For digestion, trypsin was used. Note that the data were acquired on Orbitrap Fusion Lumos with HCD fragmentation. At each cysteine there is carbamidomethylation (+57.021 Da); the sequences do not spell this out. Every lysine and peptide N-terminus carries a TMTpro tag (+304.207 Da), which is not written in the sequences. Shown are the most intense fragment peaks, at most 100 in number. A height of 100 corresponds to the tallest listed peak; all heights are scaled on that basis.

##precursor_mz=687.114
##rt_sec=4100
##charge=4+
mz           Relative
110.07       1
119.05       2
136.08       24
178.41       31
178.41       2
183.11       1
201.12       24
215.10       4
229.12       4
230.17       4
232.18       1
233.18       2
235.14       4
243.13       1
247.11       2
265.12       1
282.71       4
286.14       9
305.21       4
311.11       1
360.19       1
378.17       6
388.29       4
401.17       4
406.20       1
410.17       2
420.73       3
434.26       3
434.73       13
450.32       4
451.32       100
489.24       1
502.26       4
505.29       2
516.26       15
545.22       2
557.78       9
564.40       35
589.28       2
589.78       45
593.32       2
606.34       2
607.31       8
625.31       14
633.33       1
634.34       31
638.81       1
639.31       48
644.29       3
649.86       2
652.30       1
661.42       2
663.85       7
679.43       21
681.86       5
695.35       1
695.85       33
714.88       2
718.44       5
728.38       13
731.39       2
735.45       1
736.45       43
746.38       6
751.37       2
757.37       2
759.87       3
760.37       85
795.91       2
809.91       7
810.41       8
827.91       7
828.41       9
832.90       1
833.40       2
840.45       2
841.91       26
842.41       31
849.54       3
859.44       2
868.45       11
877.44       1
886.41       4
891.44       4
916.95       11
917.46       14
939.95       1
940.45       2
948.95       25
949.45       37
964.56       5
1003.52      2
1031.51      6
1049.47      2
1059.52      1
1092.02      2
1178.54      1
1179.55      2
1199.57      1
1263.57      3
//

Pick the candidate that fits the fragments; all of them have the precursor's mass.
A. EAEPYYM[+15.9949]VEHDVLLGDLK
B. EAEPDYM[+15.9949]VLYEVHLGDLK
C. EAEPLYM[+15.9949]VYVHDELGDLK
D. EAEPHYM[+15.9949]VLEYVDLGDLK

D, peptide EAEPHYM[+15.9949]VLEYVDLGDLK. Compare the matched b and y ions: 11 for A, 11 for B, 11 for C and 23 for D.

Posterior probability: 99%
Fragment ions: 110.07 imm H; 136.08 imm Y; 201.12 internal DL-CO; 215.10 internal VD; 229.12 internal DL; 243.13 internal LE; 247.11 internal M[+15.9949]V; 282.71 y2++; 286.14 internal DLG; 305.21 tag ion; 311.11 internal YM[+15.9949]; 360.19 internal M[+15.9949]VL; 378.17 internal YVD; 401.17 internal DLGD; 406.20 internal LEY; 410.17 internal YM[+15.9949]V; 434.26 b1+; 434.73 b5++; 451.32 y1+; 489.24 internal M[+15.9949]VLE; 505.29 b2+; 516.26 b6++; 545.22 internal PHYM[+15.9949]; 564.40 y2+; 589.78 b7++; 606.34 a3+; 634.34 b3+; 639.31 b8++; 644.29 internal PHYM[+15.9949]V; 661.42 y3-H2O+; 679.43 y3+; 695.85 b9++; 718.44 y4-H2O+; 731.39 b4+; 736.45 y4+; 751.37 b10-H2O++; 757.37 internal PHYM[+15.9949]VL; 760.37 b10++; 832.90 b11-H2O++; 833.40 b11-H2O++ isotope; 840.45 a5+; 841.91 b11++; 842.41 b11++ isotope; 849.54 y5+; 868.45 b5+; 891.44 b12++; 939.95 b13-H2O++; 940.45 b13-H2O++ isotope; 948.95 b13++; 949.45 b13++ isotope; 964.56 y6+; 1003.52 a6+; 1031.51 b6+; 1178.54 b7+; 1179.55 b7+ isotope